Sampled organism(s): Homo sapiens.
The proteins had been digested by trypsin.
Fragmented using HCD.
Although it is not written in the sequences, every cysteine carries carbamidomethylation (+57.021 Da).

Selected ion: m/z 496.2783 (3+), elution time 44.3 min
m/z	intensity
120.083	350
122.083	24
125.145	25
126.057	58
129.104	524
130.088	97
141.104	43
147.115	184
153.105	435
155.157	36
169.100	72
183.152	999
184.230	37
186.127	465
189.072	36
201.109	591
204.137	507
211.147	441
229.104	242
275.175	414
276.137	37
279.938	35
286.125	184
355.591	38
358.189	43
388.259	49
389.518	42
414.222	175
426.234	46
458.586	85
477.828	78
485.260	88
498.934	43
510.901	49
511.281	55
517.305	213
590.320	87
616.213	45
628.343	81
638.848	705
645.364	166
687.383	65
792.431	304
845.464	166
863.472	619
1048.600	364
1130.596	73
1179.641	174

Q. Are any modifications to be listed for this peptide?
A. No, none.

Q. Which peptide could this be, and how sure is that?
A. LPPMGKAFQELAGK (99%)

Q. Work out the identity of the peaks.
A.
a2	183.15
y12++	638.85
y8	863.47
int(PM-CO)	201.11
y1-H2O	129.10
y2	204.14
y2-H2O	186.13
b2	211.15
y3	275.18
y10	1048.60
immonium F	120.08
y7	792.43
int(PM)	229.10
y5	517.31
y1	147.12
int(PMG)	286.13
int(PMGK)	414.22
y11	1179.64
y6	645.36
y8-H2O	845.46
y1-NH3	130.09
int(PMGKA)	485.26
y11++	590.32
y13+++	458.59
y6-NH3	628.34
y13++	687.38
y4	388.26
y12+++	426.23
int(FQ)	276.14
int(MG)	189.07